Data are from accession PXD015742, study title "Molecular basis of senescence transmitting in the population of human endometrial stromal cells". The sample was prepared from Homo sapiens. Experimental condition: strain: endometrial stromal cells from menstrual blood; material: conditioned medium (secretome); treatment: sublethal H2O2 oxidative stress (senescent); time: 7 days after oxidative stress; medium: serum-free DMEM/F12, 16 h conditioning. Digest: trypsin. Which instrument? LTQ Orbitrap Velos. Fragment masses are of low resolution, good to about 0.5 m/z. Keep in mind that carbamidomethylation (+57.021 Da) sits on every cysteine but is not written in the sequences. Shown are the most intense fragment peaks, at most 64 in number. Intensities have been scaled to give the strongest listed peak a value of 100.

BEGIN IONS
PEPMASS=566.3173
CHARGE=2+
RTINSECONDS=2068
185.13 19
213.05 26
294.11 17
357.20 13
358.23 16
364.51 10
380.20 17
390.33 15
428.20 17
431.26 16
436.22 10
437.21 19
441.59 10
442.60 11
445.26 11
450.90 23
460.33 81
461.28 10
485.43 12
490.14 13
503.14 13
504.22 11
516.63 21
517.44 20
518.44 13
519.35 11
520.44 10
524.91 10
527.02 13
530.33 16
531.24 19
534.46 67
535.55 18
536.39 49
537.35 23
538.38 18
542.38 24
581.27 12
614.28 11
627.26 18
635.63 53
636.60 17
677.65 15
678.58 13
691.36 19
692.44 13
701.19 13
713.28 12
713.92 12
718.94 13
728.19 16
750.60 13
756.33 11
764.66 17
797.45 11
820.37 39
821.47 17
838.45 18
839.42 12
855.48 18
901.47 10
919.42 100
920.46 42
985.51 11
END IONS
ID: VIVEM(ox)IHFK (confidence 99%)
PTMs: oxidation on M5 | Elemental formula: C53H86N12O13S | Calculated monoisotopic mass: 1130.6158 Da | Explained intensity: 32% | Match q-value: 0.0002 | Residues the ladder does not order: V1-I2, M5-I6
Matched peaks: a2 at 185.13, b2 at 213.05, y2 at 294.11, y3 at 431.26, y7²⁺ at 460.33, y5 at 691.36, y6 at 820.37, y6 M+1 at 821.47, b7 at 838.45, y7-H2O at 901.47, y7 at 919.42, y7 M+1 at 920.46, b8 at 985.51